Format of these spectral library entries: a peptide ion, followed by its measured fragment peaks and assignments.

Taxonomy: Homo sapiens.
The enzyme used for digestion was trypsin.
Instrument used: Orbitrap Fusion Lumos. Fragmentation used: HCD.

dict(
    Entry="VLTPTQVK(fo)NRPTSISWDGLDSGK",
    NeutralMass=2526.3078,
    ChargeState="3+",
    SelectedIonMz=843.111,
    mass=[178.306,178.348,185.163,187.144,188.660,195.737,209.374,213.158,229.117,270.179,291.165,306.456,309.152,314.205,350.131,406.189,417.606,576.294,639.432,691.321,696.359,706.353,733.031,738.706,760.715,766.384,772.387,772.977,804.083,816.897,837.103,894.941,935.476,944.478,949.540,964.425,999.990,1008.502,1013.003,1059.028,1065.013,1099.049,1107.553,1149.566,1158.075,1188.063,1362.642,1433.635,1638.810,1640.824],
    rel_int=[8,3,35,4,3,3,3,40,4,4,11,4,4,22,4,4,4,14,4,5,5,4,5,48,4,18,36,5,5,11,13,14,5,15,12,9,5,14,5,17,5,10,100,5,46,4,5,5,6,5],
    assignment=["","","a2","","","","","b2","int LD","","y3","","","b3","","y4","","y6","","y7","int PTQVK(fo)N","","","y20+++","","","y21+++","","","y15++","p-H2O+++","y16++","y17-H2O++","y17++","","y9","y18-NH3++","y18++","","y19++","","y20-NH3++","y20++","y21-NH3++","y21++","","y13","","",""]
)
Confidence: 0.90

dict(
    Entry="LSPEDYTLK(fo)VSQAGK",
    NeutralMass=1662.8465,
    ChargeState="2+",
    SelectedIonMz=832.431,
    mass=[143.117,147.112,173.127,175.118,178.309,179.932,186.123,199.106,201.122,204.133,227.101,240.131,242.149,244.187,253.672,262.494,275.170,299.061,342.127,355.068,357.475,399.659,401.992,403.227,415.033,423.149,424.151,429.159,477.196,486.828,490.259,499.640,505.190,524.230,534.288,588.223,589.327,719.319,723.362,732.368,745.417,775.883,803.416,823.424,858.499,875.407,959.546,971.911,974.477,986.957,1061.501,1119.072,1122.607,1174.585,1199.602,1237.634,1330.631,1366.676,1463.727],
    rel_int=[2,3,4,2,2,1,2,5,5,7,10,1,2,1,2,2,6,4,17,11,2,2,1,3,1,2,2,2,2,2,20,1,6,2,2,3,14,3,11,100,20,11,2,3,17,5,22,2,7,2,2,5,16,2,2,23,2,9,12],
    assignment=["","y1","a2","","","","y2-H2O","int PE-CO","b2","y2","int PE","","","","","","y3","","int PED","","","","","y4","","","","int SPED","","","y5","","int PEDY","b5-H2O","int YTLK(fo)","","y6","int PEDYTL","y13-H2O++","y13++","y7","y14++","","p-H2O++","y8","","y9","","","","","","y10","b10","","y11","","y12","y13"]
)
Confidence: 0.90

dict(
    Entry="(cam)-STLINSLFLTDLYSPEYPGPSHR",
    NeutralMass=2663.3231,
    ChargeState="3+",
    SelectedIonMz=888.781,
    mass=[173.091,175.118,184.070,200.102,201.086,201.122,210.086,212.102,218.112,228.096,246.107,302.149,313.185,315.165,330.164,341.180,359.191,399.450,425.308,428.249,462.233,472.275,489.304,496.259,520.249,553.279,563.764,588.372,650.334,655.334,659.336,673.349,709.386,768.419,779.369,813.395,878.434,901.459,933.500,939.953,957.698,1004.534,1017.559,1039.490,1040.005,1067.527,1088.526,1097.027,1126.521,1153.565,1154.071,1201.087,1201.607,1210.115,1260.626,1262.651,1266.630,1289.583,1402.667,1403.676,1517.692,1618.737,1731.838,1879.897],
    rel_int=[8,9,9,21,16,9,15,7,8,61,40,20,9,14,9,51,34,7,7,8,10,10,8,7,17,11,11,10,88,8,8,6,6,9,7,26,8,6,11,14,6,7,6,100,14,8,14,51,89,24,45,7,10,25,8,8,7,67,16,17,23,37,11,14],
    assignment=["","y1","","","","int SL","","","a2","b2-H2O","b2","","","int INS","int LTD","b3-H2O","b3","","","int LINS","int NSLF","b4","","y4","y9++","y5","y10++","","y6","b6-H2O","","b6","","b7-H2O","","y7","","","b8","y16++","","","","y9","y18++","","","y19++","y10","y20++","y20++ isotope","","y21-NH3++","y21++","y22++","b11","","y11","y12","y12 isotope","y13","y14","y15",""]
)
Confidence: 0.85